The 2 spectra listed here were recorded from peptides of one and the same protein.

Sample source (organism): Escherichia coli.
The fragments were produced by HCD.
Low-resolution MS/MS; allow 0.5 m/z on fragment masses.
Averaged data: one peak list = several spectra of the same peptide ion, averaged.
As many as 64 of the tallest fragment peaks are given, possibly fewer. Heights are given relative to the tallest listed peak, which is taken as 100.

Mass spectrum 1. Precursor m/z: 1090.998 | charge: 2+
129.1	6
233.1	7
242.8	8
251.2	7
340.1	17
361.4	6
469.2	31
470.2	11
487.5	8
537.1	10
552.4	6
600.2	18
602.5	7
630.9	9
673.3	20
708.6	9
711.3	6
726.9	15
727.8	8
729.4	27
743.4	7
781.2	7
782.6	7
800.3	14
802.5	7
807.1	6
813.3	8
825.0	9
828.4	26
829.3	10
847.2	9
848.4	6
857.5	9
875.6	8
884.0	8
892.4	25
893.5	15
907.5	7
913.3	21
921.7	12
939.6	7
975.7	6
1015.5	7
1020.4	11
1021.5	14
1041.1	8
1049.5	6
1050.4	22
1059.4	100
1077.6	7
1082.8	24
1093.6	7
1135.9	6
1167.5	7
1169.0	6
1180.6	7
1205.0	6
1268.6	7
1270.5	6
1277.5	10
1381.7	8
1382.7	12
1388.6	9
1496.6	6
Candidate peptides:
1. Q(-17.03)DLEMEALTFKPEEWGM(+15.99)K, almost certain
Annotation: y4 at 537.1, y7 at 892.4, y8 at 1020.4, y9 at 1167.5, y10 at 1268.6, y11 at 1381.7, y12++ at 726.9, y15++ at 921.7, b3 at 340.1, b4 at 469.2, b5 at 600.2, b6 at 729.4, b7 at 800.3, b8 at 913.3, y1-H2O at 129.1, b6-H2O at 711.3, b4 M+1 at 470.2, y7 M+1 at 893.5

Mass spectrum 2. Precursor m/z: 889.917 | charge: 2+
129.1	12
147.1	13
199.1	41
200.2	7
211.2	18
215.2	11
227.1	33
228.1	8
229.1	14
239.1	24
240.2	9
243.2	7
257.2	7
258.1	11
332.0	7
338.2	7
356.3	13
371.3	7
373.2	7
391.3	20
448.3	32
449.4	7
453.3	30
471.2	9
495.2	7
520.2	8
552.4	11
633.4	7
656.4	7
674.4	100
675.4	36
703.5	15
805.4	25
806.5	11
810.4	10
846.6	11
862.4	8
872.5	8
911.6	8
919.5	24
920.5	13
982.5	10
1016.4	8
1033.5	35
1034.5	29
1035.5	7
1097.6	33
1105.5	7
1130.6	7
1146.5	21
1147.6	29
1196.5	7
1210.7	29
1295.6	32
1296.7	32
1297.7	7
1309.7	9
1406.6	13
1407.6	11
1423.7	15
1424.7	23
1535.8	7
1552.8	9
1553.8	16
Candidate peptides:
1. ILEQC(+45.99)LNNMPEGPFK, almost certain
Annotation: y1 at 147.1, y3 at 391.3, y4 at 448.3, y6 at 674.4, y7 at 805.4, y8 at 919.5, y9 at 1033.5, y10 at 1146.5, y11 at 1295.6, y12 at 1423.7, y13 at 1552.8, b2 at 227.1, b3 at 356.3, b5 at 633.4, b9 at 1105.5, y1-H2O at 129.1, y3-H2O at 373.2, y6-H2O at 656.4, y9-NH3 at 1016.4, y12-NH3 at 1406.6, y12-H2O++ at 703.5, y13-NH3 at 1535.8, b3-H2O at 338.2, a2 at 199.1, y4 M+1 at 449.4, y6 M+1 at 675.4, y7 M+1 at 806.5, y8 M+1 at 920.5, y9 M+1 at 1034.5, y11 M+1 at 1296.7, y12-NH3 M+1 at 1407.6

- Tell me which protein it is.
  NADH-quinone oxidoreductase subunit C/D (nuoC, P33599).

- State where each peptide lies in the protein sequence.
  QDLEMEALTFKPEEWGMK (186-203), ILEQCLNNMPEGPFK (476-490).

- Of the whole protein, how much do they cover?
  The peptides cover 33 of the 596 residues, i.e. 6%.